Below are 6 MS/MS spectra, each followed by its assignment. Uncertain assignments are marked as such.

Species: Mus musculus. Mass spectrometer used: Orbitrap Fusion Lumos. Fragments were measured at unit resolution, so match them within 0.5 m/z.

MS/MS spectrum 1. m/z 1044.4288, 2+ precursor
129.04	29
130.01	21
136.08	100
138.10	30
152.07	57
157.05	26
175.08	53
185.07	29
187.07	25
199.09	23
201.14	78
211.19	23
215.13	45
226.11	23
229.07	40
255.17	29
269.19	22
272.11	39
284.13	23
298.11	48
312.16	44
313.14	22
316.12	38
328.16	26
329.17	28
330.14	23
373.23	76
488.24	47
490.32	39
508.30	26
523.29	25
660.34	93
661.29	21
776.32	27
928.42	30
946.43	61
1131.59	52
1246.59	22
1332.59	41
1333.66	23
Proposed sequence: unassigned
Observed mass: 2086.843 Da

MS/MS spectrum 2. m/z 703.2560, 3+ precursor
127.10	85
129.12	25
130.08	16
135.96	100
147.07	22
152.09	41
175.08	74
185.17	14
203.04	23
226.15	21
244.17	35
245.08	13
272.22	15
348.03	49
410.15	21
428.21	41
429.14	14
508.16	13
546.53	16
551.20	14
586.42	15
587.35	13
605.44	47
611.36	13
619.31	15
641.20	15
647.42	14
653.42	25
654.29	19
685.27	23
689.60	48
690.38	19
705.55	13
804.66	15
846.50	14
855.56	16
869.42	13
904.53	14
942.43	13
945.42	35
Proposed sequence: none found
Observed mass: 2106.746 Da

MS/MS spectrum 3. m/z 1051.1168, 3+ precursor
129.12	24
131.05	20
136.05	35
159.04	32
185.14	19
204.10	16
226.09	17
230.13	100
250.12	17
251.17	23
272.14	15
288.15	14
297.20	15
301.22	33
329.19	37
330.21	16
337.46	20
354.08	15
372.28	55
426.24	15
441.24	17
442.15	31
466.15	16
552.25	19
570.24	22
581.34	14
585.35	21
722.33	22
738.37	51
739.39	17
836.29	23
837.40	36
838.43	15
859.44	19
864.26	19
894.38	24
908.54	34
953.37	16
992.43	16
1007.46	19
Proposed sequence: unassigned
Observed mass: 3150.329 Da

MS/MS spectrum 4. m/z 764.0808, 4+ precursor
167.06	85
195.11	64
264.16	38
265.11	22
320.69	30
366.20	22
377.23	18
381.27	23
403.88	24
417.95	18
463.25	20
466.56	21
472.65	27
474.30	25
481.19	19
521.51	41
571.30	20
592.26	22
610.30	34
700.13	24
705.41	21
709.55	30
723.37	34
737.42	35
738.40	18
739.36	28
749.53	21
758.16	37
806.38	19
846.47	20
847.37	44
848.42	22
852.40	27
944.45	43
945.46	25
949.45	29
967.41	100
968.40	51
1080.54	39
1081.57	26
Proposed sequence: EVHDELEDLPS(ph)PPPPLS(ph)PPPTTS(ph)PHK
Confidence: 75%
Could also be: EVHDELEDLPS(ph)PPPPLS(ph)PPPT(ph)TSPHK (10%); EVHDELEDLPS(ph)PPPPLS(ph)PPPTT(ph)SPHK (10%)
Positional isomers that this scan does not fully resolve.
Source protein: Gephyrin (Gphn, Q8BUV3) | Observed mass: 3052.294 Da
Peaks accounted for (best match): 366.20 -> b3; 381.27 -> y3; 463.25 -> b4-H2O; 481.19 -> b4; 521.51 -> y9++; 592.26 -> b5-H2O; 610.30 -> b5; 705.41 -> b6-H2O; 709.55 -> y13-H3PO4++; 723.37 -> b6; 749.53 -> y7-H3PO4 or y13-H2O++; 758.16 -> y13++ or y14-H3PO4++; 806.38 -> y15-H3PO4++ or y14++; 846.47 -> y8-H3PO4; 847.37 -> y7; 848.42 -> y7 isotope; 852.40 -> b7; 944.45 -> y8; 945.46 -> y8 isotope; 949.45 -> b8-H2O; 967.41 -> b8; 968.40 -> b8 isotope; 1080.54 -> b9; 1081.57 -> b9 isotope

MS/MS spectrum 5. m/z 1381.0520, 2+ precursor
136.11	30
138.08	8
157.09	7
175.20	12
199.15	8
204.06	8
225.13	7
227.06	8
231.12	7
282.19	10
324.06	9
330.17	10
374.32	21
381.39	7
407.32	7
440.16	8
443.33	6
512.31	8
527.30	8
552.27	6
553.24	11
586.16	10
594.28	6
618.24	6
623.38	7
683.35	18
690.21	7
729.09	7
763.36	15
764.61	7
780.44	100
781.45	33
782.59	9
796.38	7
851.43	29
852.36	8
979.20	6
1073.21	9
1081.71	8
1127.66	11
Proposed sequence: unknown
Observed mass: 2760.089 Da

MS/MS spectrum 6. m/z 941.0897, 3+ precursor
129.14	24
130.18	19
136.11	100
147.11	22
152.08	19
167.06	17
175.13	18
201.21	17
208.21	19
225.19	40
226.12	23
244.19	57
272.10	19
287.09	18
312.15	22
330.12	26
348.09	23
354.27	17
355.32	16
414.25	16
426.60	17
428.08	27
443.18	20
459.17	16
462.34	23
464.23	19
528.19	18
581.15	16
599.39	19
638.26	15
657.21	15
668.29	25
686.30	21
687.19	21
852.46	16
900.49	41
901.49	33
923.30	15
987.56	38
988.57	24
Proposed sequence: unassigned
Observed mass: 2820.247 Da